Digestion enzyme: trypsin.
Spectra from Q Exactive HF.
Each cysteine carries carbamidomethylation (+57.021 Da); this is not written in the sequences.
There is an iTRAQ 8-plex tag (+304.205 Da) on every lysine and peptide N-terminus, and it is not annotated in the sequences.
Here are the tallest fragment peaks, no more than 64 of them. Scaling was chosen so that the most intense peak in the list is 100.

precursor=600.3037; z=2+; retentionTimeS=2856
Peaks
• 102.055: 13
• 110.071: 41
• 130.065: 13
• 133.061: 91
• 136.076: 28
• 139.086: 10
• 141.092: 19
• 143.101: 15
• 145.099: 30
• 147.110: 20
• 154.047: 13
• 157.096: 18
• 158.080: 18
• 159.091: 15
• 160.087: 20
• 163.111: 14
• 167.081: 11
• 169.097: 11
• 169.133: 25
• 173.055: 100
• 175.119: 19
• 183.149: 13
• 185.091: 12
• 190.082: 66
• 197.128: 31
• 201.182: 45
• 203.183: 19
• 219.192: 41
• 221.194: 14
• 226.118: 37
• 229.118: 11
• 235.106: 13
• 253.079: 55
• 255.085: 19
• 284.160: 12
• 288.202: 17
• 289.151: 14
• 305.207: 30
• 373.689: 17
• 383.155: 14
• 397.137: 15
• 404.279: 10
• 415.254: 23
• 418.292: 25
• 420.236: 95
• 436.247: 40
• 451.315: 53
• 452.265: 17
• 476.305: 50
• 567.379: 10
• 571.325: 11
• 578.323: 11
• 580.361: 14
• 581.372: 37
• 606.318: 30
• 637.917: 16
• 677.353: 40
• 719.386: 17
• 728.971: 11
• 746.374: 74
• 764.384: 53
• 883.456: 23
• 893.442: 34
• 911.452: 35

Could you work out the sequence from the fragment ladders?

A neutral mass of 1198.593 Da follows from the precursor at m/z 600.3037 with charge 2+.

y ions, from the C-terminus, starting at water plus a proton (19.018):
y1 133.061: +114.043 = N
y2 190.082: +57.021 = G
y3 289.151: +99.069 = V
What is left from the last y ion to MH+: 910.45 = an unresolved gap

b ladder (N-terminus first), start = proton (1.007):
b1 420.236: +419.229 = D with the terminal +304.21
b2 606.318: +186.082 = W
b3 677.353: +71.035 = A
b4 764.384: +87.031 = S
b5 911.452: +147.068 = F
Last b ion to whole peptide (MH+, less water): 270.14 = maybe N + R; order not shown

Peptide matched to the spectrum: DWASFVGN, computed mass 1198.593 Da.

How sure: very strong
Peak assignments:
y1 +N 133.061
y2 +G 190.082
y3 +V 289.151
b1 +D 420.236
b2 +W 606.318
b3 +A 677.353
b4 +S 764.384
b5 +F 911.452
y2-NH3 173.055
b4-H2O 746.374
b5-H2O 893.442
a2 578.323
a5 883.456
imm W 159.091